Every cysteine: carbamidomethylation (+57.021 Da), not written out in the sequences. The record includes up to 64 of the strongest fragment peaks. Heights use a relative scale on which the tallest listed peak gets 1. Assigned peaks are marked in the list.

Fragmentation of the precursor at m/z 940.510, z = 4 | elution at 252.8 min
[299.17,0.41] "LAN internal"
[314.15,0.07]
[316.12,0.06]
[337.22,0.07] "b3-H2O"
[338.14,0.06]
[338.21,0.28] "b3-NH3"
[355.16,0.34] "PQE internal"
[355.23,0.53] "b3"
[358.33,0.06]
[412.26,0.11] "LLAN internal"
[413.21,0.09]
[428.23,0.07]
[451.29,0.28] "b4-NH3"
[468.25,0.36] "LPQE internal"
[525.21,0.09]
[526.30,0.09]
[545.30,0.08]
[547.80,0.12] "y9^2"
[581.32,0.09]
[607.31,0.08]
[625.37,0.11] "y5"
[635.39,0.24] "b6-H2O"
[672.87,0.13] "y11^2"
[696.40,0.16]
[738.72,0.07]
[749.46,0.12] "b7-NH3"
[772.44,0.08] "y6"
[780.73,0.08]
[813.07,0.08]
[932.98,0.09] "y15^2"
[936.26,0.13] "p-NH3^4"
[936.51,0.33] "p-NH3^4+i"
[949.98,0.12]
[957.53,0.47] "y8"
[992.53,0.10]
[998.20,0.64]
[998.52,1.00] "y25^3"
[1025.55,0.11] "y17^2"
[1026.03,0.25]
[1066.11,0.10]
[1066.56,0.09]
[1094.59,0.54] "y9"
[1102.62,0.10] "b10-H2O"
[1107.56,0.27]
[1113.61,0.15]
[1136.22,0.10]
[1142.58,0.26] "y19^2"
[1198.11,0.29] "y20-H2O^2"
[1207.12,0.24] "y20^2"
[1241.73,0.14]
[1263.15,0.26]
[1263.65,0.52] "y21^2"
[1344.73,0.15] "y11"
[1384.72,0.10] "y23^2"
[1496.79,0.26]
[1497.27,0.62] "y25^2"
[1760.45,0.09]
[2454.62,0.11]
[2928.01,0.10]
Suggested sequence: QLLLANLPQELLQ(+0.98)AYGKDYIEHLHGQFLHSLR - 45% / QLLLANLPQELLQAYGKDYIEHLHGQFLHSLR picked at isotope +1 - 40%
Source protein: 11-beta-hydroxysteroid dehydrogenase type 2 (HSD11B2, P80365)
Protein's organism: Homo sapiens

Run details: The sample is from Homo sapiens. Conditions of this sample: material: colon mucosa biopsy; clinical group: rheumatoid arthritis, gastrointestinal healthy; method: label-free LC-MS/MS, Q Exactive Plus, positive DDA. The proteins were cleaved with trypsin. The spectra were recorded with HCD fragmentation.